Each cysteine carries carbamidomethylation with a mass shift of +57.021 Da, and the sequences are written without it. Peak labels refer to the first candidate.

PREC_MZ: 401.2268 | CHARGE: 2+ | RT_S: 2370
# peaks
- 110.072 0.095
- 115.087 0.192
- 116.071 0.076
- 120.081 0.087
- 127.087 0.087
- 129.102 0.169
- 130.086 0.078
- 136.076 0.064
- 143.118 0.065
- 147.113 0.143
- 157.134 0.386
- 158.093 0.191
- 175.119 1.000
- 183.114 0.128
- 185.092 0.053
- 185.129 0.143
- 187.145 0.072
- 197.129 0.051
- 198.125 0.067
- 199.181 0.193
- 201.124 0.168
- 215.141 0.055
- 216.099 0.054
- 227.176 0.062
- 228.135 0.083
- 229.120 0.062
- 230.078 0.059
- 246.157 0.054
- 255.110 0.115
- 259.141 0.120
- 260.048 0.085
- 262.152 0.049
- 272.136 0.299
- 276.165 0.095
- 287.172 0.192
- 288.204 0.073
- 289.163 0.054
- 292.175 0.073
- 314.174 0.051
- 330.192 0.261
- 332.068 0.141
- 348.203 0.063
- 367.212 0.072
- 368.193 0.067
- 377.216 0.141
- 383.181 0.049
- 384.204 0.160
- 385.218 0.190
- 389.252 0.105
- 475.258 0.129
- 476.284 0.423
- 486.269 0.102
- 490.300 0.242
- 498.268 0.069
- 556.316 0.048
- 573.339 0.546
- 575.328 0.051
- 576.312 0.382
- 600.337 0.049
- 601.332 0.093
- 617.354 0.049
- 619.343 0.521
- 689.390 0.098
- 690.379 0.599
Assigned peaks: y1 175.119, y2 276.165, y3 389.252, y4 476.284, y5 573.339, y5 2+ 287.172, b2 229.120, y1-NH3 158.093, y2-NH3 259.141, y5-NH3 556.316, a2 201.124
Sequence: IDPSLTR, 98%
Chemical formula: C34H60N10O12
Calculated mass: 800.4392 Da
Error: -0.2 ppm
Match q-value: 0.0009
Taxon: Mycobacterium tuberculosis
Neutral mass: 800.439 Da
Order not fixed by the main ion series: I1-D2

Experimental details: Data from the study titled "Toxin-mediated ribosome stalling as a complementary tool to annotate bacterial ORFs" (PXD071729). The sample analysed here came from Mycobacterium tuberculosis H37Rv. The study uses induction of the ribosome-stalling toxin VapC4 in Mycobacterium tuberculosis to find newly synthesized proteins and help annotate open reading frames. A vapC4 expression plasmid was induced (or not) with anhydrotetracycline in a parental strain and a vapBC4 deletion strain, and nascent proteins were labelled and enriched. Peptides were generated by digestion with trypsin. Analysis was carried out on Orbitrap Eclipse.